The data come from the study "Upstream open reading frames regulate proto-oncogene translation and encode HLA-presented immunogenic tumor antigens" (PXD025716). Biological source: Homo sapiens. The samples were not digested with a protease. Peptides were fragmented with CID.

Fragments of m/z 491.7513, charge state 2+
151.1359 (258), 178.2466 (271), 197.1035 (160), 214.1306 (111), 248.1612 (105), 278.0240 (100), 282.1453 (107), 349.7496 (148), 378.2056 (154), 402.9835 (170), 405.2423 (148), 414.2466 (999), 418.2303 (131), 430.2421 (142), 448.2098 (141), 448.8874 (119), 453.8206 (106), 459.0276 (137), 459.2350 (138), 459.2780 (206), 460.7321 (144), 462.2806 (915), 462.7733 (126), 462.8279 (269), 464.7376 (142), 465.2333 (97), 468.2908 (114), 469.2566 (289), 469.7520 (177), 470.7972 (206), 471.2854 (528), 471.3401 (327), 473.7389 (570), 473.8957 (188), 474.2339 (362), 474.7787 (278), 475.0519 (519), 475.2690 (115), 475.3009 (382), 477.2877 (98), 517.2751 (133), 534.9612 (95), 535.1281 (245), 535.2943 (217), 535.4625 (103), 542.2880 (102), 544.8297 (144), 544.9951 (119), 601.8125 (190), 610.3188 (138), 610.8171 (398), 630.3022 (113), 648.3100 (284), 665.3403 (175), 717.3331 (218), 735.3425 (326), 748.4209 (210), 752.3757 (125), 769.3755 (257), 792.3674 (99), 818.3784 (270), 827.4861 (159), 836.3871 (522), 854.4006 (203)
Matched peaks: 248.1612 [y2], 769.3755 [y7], 214.1306 [b2], 648.3100 [b6], 735.3425 [b7], 836.3871 [b8], 418.2303 [y4-H2O], 197.1035 [b2-NH3], 630.3022 [b6-H2O], 717.3331 [b7-H2O], 818.3784 [b8-H2O]
Match: GRFEGTSTK - 0.99
Chemical formula: C41H67N13O15 | Calculated monoisotopic mass: 981.4880 Da | Mass error: +0.1 ppm | Bond coverage: 4 of 8 | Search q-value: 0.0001 | Protein: Neuronal acetylcholine receptor subunit alpha-5 (CHRNA5, P30532) | Position in protein: 141-149 | Protein's organism: Homo sapiens | Precursor neutral mass: 981.488 Da | Order taken from the database: G1-R2, F3-T6